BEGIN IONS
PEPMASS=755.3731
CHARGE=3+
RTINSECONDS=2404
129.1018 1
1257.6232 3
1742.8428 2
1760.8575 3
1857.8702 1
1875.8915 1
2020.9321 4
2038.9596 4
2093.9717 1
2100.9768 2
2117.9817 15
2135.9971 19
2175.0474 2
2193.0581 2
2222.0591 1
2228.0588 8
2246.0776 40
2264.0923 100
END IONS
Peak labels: y10 = 1257.6232 | y14 = 1760.8575 | y15 +D = 1875.8915 | y16 +Y = 2038.9596 | y17 +P = 2135.9971 | b17 = 2175.0474 | y14-H2O = 1742.8428 | y15-H2O = 1857.8702 | y16-H2O = 2020.9321 | y17-H2O = 2117.9817 | parent = 2264.0923
Match: KPYDFIQDRNRRYYAGMA 90%
Monoisotopic mass: 2263.0957 Da | Intensity explained: 74% | Bond coverage: 6 of 17 | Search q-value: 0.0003 | Source protein: ARSB protein (ARSB, A6QLZ3) | Protein positions: 253-270 | Protein's organism: Bos taurus | Precursor neutral mass: 2263.097 Da | Residues the ladder does not order: F5-D8, R9-M17

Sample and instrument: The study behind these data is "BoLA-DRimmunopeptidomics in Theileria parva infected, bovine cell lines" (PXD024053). The sample was taken from Bos taurus. These are peptides measured without any protease digest.